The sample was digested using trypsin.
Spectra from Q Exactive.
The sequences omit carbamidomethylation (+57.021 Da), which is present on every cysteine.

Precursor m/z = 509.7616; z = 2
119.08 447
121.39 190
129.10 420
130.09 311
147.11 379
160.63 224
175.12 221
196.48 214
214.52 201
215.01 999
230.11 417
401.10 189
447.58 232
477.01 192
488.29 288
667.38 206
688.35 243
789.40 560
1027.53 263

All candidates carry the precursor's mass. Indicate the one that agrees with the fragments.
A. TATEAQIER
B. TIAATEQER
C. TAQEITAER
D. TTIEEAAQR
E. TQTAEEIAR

Choose E, TQTAEEIAR.

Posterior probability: 0.99
Fragment annotation:
  175.12 y(1)
  230.11 b(2)
  488.29 y(4)
  688.35 y(6)
  789.40 y(7)